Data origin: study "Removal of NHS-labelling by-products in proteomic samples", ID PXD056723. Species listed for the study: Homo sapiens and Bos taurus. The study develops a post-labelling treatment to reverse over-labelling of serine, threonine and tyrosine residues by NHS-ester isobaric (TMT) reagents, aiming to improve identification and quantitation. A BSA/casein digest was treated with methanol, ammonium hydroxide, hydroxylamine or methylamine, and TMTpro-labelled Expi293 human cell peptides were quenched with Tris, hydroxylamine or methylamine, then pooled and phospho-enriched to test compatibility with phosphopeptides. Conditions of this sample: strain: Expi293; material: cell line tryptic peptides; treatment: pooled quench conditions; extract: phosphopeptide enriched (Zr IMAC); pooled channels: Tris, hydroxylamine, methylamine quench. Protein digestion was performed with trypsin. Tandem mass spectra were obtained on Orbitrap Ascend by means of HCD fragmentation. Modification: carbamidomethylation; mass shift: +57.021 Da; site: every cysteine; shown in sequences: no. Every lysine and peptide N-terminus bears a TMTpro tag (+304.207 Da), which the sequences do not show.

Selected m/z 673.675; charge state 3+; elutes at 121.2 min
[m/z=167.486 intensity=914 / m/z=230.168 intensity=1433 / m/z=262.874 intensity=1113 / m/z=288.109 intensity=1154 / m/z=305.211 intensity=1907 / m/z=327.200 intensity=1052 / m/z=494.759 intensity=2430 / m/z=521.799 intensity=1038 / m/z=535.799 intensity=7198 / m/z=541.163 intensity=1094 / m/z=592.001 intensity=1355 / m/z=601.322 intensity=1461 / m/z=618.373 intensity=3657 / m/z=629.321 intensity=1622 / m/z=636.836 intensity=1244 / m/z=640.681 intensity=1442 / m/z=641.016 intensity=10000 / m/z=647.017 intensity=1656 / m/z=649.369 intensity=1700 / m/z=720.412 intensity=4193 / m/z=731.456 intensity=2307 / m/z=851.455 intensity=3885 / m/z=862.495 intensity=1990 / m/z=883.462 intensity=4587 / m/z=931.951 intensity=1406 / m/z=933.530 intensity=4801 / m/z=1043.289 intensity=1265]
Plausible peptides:
* VVDLMAHMAS[Phospho]KE: 99%
Calculated monoisotopic mass: 2018.0227 Da
Explained intensity: 66%
Backbone bonds with an ion: 7 of 11
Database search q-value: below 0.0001
Protein match: Glyceraldehyde-3-phosphate dehydrogenase (GAPDH, P04406)
Order not fixed by the main ion series: V1-D3, S10-E12
Fragment assignments:
| m/z | ion |
|---|---|
| 305.211 | cleaved tag |
| 494.759 | y6-H3PO4^2 |
| 535.799 | b7^2 |
| 601.322 | b8^2 |
| 618.373 | b3 |
| 636.836 | b9^2 |
| 641.016 | precursor-H3PO4^3 |
| 720.412 | y4-H3PO4 |
| 731.456 | b4 |
| 851.455 | y5-H3PO4 |
| 862.495 | b5 |
| 933.530 | b6 |